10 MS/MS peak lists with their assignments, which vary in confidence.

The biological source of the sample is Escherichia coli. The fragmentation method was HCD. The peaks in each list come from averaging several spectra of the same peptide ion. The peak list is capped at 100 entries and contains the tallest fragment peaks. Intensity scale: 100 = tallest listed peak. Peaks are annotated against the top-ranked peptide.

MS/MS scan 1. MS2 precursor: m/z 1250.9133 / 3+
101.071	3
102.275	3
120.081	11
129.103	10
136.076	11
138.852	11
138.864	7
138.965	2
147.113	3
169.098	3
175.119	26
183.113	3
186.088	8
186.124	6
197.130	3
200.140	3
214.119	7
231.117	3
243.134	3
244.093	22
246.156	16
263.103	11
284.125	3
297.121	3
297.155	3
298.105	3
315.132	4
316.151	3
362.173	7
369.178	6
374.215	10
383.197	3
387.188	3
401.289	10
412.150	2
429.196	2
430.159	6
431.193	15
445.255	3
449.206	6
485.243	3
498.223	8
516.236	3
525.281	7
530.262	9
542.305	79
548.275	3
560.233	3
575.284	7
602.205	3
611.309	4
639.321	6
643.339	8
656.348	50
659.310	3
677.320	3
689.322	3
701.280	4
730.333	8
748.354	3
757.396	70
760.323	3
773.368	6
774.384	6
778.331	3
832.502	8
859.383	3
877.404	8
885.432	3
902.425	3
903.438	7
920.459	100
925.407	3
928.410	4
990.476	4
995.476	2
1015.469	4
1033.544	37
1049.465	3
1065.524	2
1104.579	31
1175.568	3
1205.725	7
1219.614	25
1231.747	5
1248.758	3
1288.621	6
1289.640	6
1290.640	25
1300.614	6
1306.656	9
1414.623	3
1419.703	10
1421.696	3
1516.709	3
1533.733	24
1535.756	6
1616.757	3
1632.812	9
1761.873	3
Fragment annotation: y8 920.459 | y5 542.305 | y7 757.396 | y6 656.348 | y9 1033.544 | y10 1104.579 | y1 175.119 | y11 1219.614 | y12 1290.640 | y14 1533.733 | int NE 244.093 | y2 246.156 | b4-H2O 431.193 | F immonium 120.081 | Y immonium 136.076 | b2 263.103 | y13 1419.703 | y3 374.215 | b5-H2O 530.262 | y15 1632.812 | b8 877.404 | b7-H2O 730.333 | int GQ 186.088 | y5-NH3 525.281 | int VN 214.119 | b3 362.173 | y8-NH3 903.438 | b12 1288.621 | int NEAD 430.159 | b4 449.206 | y6-NH3 639.321 | int VN-CO 186.124 | b12 13C 1289.640 | int NEA 315.132 | b9 990.476 | b8-H2O 859.383 | y16 1761.873 | b6 677.320 | int EL 243.134 | b7 748.354 | y14-NH3 1516.709 | b11 1175.568 | Q immonium 101.071 | y4 445.255 | int PAQ 297.155 | b6-H2O 659.310 | int PA 169.098 | int SVE 316.151 | int NEA-H2O 297.121 | b5 548.275 | int SVEA 387.188 | int VEAE 429.196
Proposed sequence: FDVSVEAELGQLGGQ[+0.9840]EDDVQ[+0.9840]VNEADALYTNPAQAR 0.45; or FDVSVEAELGQLGGQ[+0.9840]EDDVQVN[+0.9840]EADALYTNPAQAR 0.25; or FDVSVEAELGQ[+0.9840]LGGQEDDVQ[+0.9840]VNEADALYTNPAQAR 0.10; or FDVSVEAELGQLGGQEDDVQ[+0.9840]VN[+0.9840]EADALYTNPAQAR 0.10
Protein match: D-tagatose-1,6-bisphosphate aldolase subunit GatY (gatY, P0C8J6); Position in protein: 127-161

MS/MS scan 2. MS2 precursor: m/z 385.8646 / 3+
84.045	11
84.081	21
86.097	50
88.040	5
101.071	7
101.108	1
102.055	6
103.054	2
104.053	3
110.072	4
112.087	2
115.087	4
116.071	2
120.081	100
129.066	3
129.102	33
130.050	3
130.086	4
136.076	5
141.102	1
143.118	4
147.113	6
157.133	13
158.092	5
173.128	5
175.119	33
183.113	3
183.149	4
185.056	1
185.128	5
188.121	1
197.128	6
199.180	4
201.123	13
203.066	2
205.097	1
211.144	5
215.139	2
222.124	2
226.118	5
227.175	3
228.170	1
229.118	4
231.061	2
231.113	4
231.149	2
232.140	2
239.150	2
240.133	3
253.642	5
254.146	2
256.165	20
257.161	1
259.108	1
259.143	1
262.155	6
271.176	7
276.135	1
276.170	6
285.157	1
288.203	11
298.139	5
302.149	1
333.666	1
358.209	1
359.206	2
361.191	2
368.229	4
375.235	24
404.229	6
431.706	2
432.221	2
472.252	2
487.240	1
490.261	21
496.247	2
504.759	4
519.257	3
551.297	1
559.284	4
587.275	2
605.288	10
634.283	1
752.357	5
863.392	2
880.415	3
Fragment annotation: F immonium 120.081 | L/I immonium 86.097 | y1 175.119 | y3 375.235 | K-NH3 immonium 84.081 | y4 490.261 | int SL 201.123 | Q-NH3 immonium 84.045 | y2 288.203 | y5 605.288 | y2-NH3 271.176 | Q immonium 101.071 | b3 404.229 | b2 276.170 | y6 752.357 | D immonium 88.040 | y1-NH3 158.092 | int SL-CO 173.128 | y8++ 504.759 | int KQFN[+0.9840] 519.257 | int SL-H2O 183.113 | y7 880.415 | y4-H2O 472.252 | y7-H2O++ 431.706 | y8-NH3++ 496.247 | int N[+0.9840]D 231.061 | int DS 203.066 | y5-H2O 587.275 | y7-NH3 863.392 | R-NH3 immonium 112.087 | K immonium 101.108 | b4 551.297 | b5++ 333.666 | y3++ 188.121 | int KQ 257.161 | int DS-H2O 185.056 | int QF 276.135 | y3-NH3 358.209 | b2-NH3 259.143
Proposed sequence: FKQFN[+0.9840]DSLR 0.99
Chemical formula: C52H78N14O16; Protein match: Argininosuccinate lyase (argH, P11447); Position in protein: 16-24

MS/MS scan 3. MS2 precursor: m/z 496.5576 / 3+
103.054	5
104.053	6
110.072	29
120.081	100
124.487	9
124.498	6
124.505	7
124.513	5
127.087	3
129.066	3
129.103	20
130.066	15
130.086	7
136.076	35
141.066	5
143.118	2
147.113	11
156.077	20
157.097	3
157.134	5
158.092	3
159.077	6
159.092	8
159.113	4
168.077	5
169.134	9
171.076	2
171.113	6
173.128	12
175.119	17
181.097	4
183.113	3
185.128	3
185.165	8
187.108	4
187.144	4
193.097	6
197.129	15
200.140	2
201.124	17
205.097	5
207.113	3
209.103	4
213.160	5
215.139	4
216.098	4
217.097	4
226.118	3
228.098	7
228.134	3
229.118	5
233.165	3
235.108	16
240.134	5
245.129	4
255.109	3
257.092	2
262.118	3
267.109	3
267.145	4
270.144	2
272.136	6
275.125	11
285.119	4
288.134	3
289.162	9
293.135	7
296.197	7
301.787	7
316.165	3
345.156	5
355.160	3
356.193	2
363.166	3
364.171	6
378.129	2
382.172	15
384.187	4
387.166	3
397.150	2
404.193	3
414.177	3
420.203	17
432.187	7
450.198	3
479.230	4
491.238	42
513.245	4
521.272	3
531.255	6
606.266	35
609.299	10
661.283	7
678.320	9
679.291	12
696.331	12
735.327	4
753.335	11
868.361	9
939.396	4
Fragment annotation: F immonium 120.081 | y4 491.238 | y5 606.266 | y1 175.119 | y3 420.203 | y6 753.335 | y7 868.361 | y2 289.162 | b5-H2O 432.187 | y2-NH3 272.136 | b6-H2O 531.255 | M immonium 104.053 | b2 205.097 | b4-H2O 345.156 | y8 939.396 | b8 735.327 | int GGT 216.098 | b4 363.166 | b3 262.118 | y1-NH3 158.092 | b5 450.198 | int DFD 378.129
Proposed sequence: FGGTSVADFDAMNR 0.99
Chemical formula: C63H94N18O22S; Protein match: Lysine-sensitive aspartokinase 3 (lysC, P08660); Position in protein: 9-22

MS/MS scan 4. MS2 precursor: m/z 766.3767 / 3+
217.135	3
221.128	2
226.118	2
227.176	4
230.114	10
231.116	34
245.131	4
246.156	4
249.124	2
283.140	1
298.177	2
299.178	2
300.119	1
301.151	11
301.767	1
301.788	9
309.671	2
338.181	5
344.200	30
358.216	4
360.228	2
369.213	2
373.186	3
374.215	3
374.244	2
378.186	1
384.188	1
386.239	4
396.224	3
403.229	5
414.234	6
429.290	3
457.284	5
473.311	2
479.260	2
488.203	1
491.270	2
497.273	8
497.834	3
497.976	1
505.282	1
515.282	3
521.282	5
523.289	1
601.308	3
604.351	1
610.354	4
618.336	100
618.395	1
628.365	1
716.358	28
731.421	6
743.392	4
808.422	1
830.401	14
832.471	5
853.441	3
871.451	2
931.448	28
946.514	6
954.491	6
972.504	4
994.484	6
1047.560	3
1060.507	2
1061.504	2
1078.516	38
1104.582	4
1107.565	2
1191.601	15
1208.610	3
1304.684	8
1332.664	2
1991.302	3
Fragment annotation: y5 618.336 | b11 1078.516 | int AQT 301.151 | y6 731.421 | y8 946.514 | y4 521.282 | y7 832.471 | int IPF 358.216 | y10 1104.582 | y2 246.156 | y5-NH3 601.308 | y9-H2O++ 515.282 | int PFQ 373.186 | y9 1047.560 | y3 374.215 | y5++ 309.671 | b11-H2O 13C 1061.504 | b11-H2O 1060.507 | int AQT-H2O 283.140
Proposed sequence: GASFSAQTTLNN[+0.9840]GTNTIPFQAR 0.85; or GASFSAQTTLN[+0.9840]NGTNTIPFQAR 0.05
Chemical formula: C98H153N29O35

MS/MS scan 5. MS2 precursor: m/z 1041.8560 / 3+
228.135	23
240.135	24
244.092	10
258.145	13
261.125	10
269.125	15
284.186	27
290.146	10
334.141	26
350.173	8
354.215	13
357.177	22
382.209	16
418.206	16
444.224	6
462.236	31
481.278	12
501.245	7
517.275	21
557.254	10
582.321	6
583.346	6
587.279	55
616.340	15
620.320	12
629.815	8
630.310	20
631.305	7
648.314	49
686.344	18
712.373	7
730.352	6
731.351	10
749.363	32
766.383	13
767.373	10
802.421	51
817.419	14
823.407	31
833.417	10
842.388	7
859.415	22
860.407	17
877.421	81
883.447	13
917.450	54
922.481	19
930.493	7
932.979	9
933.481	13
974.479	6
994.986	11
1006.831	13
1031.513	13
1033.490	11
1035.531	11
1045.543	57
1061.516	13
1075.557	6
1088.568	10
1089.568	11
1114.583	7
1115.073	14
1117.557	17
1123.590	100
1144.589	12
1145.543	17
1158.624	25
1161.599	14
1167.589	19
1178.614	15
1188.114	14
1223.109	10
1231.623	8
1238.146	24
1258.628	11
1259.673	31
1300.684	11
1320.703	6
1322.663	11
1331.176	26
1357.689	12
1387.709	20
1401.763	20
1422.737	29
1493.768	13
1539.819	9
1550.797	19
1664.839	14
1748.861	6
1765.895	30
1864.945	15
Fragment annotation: b7 877.421 | y8 1045.543 | y7 917.450 | y6 802.421 | b5 648.314 | b6 749.363 | y10 1259.673 | b4 462.236 | y11 1422.737 | b3 334.141 | y9 1158.624 | int EK-H2O 240.135 | int NI 228.135 | b7-H2O 859.415 | y4 517.275 | b5-H2O 630.310 | y13 1550.797 | a10 1117.557 | b7-NH3 860.407 | b10 1145.543 | int PGNI 382.209 | y3 418.206 | y5 616.340 | int PGN 269.125 | y21++ 1188.114 | y20-H2O++ 1115.073 | y16++ 933.481 | b9 1031.513 | int EK 258.145 | y12 1493.768 | int PGNIV 481.278 | b12 1357.689 | a5 620.320 | b11 1258.628 | y23-H2O++ 1322.663 | b6-H2O 731.351 | int NE 244.092 | y14++ 833.417 | b11++ 629.815 | int GEKW 501.245 | b5-H2O 13C 631.305 | b4-H2O 444.224 | y19++ 1075.557 | b8 974.479 | int PGNIVT 582.321 | y15-H2O 1748.861
Proposed sequence: FGEKWTQPGNIVTN[+0.9840]GAYTLKDWVVNER 0.98
Chemical formula: C142H211N37O43; Protein match: Periplasmic oligopeptide-binding protein OppA (oppA, P23843); Position in protein: 201-227

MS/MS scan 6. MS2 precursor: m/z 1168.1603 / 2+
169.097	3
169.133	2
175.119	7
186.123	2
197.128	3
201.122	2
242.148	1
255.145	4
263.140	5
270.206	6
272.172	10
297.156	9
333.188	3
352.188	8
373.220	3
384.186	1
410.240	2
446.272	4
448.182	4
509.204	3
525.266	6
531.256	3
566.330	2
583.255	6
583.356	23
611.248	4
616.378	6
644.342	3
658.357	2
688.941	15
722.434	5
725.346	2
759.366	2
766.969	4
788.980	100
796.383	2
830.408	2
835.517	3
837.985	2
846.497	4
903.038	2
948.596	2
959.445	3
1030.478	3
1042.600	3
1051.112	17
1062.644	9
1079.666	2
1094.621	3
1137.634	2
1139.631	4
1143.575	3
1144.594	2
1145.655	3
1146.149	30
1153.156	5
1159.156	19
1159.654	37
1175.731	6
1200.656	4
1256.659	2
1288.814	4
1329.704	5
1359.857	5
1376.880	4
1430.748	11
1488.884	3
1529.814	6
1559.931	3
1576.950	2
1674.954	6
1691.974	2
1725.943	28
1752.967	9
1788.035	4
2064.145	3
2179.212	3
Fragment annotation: y14++ 788.980 | parent-NH3++ 1159.654 | y5 583.356 | parent-H2O++ 1159.156 | y19++ 1051.112 | y12++ 688.941 | y2 272.172 | int PAQ 297.156 | y9-NH3 1062.644 | b16 1752.967 | y1 175.119 | y15-NH3 1674.954 | int PAQLD 525.266 | y10-NH3 1175.731 | y12-NH3 1359.857 | y6-NH3 722.434 | y11-NH3 1288.814 | y15++ 846.497 | y16-NH3 1788.035 | y12 1376.880 | y2-NH3 255.145 | y13-NH3 1488.884 | b11 1143.575 | int PA 169.097 | y7-NH3 835.517 | y14-NH3 1559.931 | b9 959.445 | b10 1030.478 | y3 373.220 | b6 644.342 | y19-NH3++ 1042.600 | y20++ 1094.621 | b5 531.256 | b19 2064.145 | y14 1576.950 | y5-NH3 566.330 | y9 1079.666 | y15 1691.974 | b12 1256.659 | b11 13C 1144.594 | y8-NH3 948.596 | int PAQL 410.240 | b7 759.366 | y16++ 903.038 | y15-NH3++ 837.985 | b8 830.408 | int QL 242.148 | int SPAQ 384.186
Proposed sequence: FSPAQLDAEALINLLRPLTPR 0.99
Chemical formula: C106H175N29O30; Protein match: Sulfite reductase [NADPH] flavoprotein alpha-component (cysJ, P38038); Position in protein: 366-386

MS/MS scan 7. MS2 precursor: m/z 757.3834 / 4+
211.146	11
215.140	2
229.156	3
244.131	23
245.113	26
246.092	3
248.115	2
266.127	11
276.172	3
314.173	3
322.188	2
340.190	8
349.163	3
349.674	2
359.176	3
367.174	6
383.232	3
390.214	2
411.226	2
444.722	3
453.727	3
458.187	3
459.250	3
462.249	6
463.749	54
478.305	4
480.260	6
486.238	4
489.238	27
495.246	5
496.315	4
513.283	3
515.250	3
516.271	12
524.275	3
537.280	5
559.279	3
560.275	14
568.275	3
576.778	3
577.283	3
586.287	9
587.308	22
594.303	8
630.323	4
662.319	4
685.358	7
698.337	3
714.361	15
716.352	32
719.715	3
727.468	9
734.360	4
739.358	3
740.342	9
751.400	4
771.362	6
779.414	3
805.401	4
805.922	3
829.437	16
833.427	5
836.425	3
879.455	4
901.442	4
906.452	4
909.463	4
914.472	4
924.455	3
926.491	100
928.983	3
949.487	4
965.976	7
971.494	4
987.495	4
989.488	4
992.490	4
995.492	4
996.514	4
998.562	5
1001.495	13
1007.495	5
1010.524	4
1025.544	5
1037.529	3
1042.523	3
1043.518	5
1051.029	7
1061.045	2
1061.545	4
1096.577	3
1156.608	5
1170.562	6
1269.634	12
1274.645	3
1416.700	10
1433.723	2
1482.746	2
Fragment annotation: y8 926.491 | y8++ 463.749 | y6 716.352 | y5 587.308 | y7 829.437 | b20++ 1001.495 | b13 1269.634 | y4 516.271 | b3 266.127 | int PL 211.146 | b14 1416.700 | int PLE 340.190 | b7 594.303 | b21++ 1051.029 | b19++ 965.976 | b5-H2O 462.249 | b5 480.260 | b4 367.174 | b12 1170.562 | b11 1007.495 | b6 537.280 | b11-H2O++ 495.246 | y18++ 1010.524 | b10 906.452 | b11-H2O 989.488 | b9 805.401 | y16++ 879.455 | b20-H2O++ 992.490 | y8-NH3 909.463 | y19++ 13C 1061.545 | b4-H2O 349.163 | b10++ 453.727 | b10-H2O++ 444.722 | y9++ 513.283 | b12-H2O++ 13C 577.283 | int LEA 314.173 | y3 459.250 | y15++ 805.922 | b12-H2O++ 576.778 | int FK 276.172 | b21-NH3++ 1042.523 | y6-H2O 698.337 | y19++ 1061.045 | int TL 215.140 | b3-H2O 248.115 | y14 1482.746 | y6-H2O++ 349.674 | int PLEA 411.226 | y2 322.188
Proposed sequence: GHATLGGPNTTYVFKAGEEAVPLEAGHRF 0.99
Chemical formula: C136H204N38O41; Protein match: Peptidase E (pepE, P0A7C6); Position in protein: 201-229

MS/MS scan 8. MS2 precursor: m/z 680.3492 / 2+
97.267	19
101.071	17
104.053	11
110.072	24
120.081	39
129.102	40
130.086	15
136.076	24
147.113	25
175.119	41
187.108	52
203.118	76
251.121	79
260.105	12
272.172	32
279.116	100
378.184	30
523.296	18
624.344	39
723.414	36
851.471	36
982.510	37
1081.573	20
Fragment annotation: b2 279.116 | a2 251.121 | y1 175.119 | F immonium 120.081 | y5 624.344 | y8 982.510 | y6 723.414 | y7 851.471 | b3 378.184 | Y immonium 136.076 | y9 1081.573 | y4 523.296 | Q immonium 101.071 | int MQ 260.105 | M immonium 104.053
Proposed sequence: FMVMQVTGYKR 0.99
Chemical formula: C61H98N16O15S2; Protein match: Uncharacterized lipoprotein YeaY (yeaY, P0AA91); Position in protein: 136-146

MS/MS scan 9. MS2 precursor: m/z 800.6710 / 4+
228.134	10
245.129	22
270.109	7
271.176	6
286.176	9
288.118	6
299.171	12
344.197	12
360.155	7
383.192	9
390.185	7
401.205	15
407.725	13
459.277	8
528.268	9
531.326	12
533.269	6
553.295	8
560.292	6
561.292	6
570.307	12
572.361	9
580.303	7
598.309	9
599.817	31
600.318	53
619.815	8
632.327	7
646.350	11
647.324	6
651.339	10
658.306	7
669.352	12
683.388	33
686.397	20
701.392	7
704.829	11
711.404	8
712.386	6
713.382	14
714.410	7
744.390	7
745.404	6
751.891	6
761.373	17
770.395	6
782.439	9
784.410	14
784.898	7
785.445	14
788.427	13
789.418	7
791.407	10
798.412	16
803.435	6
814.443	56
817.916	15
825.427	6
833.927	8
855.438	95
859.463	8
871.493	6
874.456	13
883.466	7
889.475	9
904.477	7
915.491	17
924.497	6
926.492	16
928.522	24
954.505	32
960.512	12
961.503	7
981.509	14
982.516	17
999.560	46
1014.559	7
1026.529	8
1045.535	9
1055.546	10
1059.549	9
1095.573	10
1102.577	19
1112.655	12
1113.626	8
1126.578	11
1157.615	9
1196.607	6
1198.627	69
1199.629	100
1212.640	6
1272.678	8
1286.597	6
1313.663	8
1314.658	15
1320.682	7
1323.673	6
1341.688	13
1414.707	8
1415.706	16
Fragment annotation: y8 814.443 | y9 915.491 | y8++ 407.725 | y5 531.326 | y11-H2O++ 570.307 | y6 646.350 | b11-H2O++ 598.309 | y11 1157.615 | y10-H2O 1026.529 | y12 1320.682 | b8-H2O 924.497 | y2-NH3 271.176 | b11-NH3 1196.607 | b15-H2O++ 825.427
Proposed sequence: ETLN[+0.9840]LLKEN[+0.9840]GVEPEVVLYLETPADAATLR 0.90
Chemical formula: C142H231N33O50; Protein match: Uncharacterized protein YfgD (yfgD, P76569); Position in protein: 18-46

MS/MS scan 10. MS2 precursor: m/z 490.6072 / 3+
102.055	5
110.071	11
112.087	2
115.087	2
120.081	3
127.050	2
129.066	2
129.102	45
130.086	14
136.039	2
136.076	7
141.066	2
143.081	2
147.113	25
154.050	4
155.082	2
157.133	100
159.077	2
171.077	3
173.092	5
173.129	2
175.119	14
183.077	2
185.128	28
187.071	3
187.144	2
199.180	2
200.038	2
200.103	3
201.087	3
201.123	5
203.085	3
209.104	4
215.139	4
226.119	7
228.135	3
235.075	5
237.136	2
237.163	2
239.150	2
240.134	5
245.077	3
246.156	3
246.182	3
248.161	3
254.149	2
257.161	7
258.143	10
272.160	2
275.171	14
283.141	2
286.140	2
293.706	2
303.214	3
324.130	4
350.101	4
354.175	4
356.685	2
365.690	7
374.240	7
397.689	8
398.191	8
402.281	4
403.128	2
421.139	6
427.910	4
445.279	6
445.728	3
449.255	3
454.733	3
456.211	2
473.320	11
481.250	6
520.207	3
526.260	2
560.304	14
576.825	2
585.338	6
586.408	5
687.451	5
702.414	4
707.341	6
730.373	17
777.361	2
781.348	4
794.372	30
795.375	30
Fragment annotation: y1 175.119 | y4 473.320 | y10++ 585.338 | y5 586.408 | E immonium 102.055 | y6 687.451 | y3 402.281 | y2 303.214 | y10-NH3++ 576.825 | y4++ 237.163 | y5++ 293.706 | b3-H2O 283.141 | b5 526.260 | R-NH3 immonium 112.087
Proposed sequence: GDKPQQETLAVKR 0.90
Chemical formula: C62H108N20O21; Protein match: Phosphoglycerol transferase I (mdoB, P39401); Position in protein: 420-432